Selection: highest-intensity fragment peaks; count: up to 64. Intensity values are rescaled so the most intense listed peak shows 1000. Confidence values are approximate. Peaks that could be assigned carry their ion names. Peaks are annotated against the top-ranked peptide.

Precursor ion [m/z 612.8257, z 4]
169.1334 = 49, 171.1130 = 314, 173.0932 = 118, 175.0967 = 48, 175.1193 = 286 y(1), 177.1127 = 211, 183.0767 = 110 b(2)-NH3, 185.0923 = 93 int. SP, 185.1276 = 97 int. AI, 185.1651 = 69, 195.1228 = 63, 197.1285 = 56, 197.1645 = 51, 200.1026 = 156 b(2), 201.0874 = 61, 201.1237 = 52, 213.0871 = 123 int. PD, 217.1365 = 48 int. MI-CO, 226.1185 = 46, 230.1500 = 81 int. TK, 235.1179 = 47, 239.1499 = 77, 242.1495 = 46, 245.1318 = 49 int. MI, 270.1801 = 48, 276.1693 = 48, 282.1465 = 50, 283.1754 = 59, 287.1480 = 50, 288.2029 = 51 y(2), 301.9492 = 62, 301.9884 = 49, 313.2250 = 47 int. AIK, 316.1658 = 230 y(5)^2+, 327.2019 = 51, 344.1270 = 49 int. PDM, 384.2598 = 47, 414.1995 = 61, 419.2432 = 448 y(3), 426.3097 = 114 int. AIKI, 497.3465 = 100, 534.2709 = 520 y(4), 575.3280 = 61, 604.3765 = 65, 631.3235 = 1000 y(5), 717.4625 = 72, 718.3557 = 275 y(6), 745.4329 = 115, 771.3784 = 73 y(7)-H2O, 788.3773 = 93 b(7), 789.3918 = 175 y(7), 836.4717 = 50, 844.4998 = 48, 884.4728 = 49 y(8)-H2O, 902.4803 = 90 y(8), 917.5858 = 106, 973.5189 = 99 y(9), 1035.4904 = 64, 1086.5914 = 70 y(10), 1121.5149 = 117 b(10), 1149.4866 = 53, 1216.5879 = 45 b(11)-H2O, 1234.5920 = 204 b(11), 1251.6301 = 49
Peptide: AQTKTEEFDAIKIALASPDMIR - 0.99
Modified residues: none
Chemical formula: C107H178N28O35S
Calculated monoisotopic mass: 2447.2730 Da
Error: +0.3 ppm
Share of listed intensity explained: 65%
Bonds covered: 14 of 21

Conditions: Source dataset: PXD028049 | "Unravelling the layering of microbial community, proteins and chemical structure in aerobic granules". Cation-exchange resin extraction of layers under shear; liquid-liquid protein extraction, in-gel tryptic digestion, desalting; LC-ESI-MS/MS on a Q Exactive HF. Sample details: organism: microbial community (aerobic granular sludge); extract: cation exchange resin layer extraction, protein. The digest was prepared with trypsin. MS used: Q Exactive HF.